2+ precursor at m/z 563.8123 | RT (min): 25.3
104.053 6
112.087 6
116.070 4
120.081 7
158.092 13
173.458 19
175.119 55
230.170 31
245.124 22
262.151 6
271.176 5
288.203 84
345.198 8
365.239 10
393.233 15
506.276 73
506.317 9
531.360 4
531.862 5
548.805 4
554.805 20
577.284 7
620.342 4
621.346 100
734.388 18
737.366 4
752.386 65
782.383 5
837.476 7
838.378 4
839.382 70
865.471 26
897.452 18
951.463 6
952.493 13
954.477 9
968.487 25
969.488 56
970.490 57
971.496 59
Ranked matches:
- (+229.16)-YLDMISR | 0.99
Mods: a TMT 6/10/11-plex tag on the N-terminus | Molecular formula: C47[13C]4H84N11[15N]O14S | Mass error: +4.0 ppm | Bonds covered: 6 of 6 | Species: Homo sapiens | Neutral mass: 1125.610 Da
Matched peaks:
104.053	immonium M
112.087	immonium R-NH3
158.092	y1-NH3
175.119	y1
230.170	cleaved tag
245.124	y2-NH3
262.151	y2
365.239	a1
393.233	b1
506.276	y4
506.317	b2
554.805	p-H2O(2+)
621.346	b3
734.388	y6
752.386	b4
837.476	a5
865.471	b5
952.493	b6

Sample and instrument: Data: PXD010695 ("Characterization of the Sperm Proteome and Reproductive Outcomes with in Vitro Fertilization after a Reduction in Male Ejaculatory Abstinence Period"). Sample species: Homo sapiens. Recorded for this sample: material: sperm from semen; clinical group: normal. Enzymatic digestion was performed using trypsin. MS2 spectra: HCD, acquired on Orbitrap Fusion.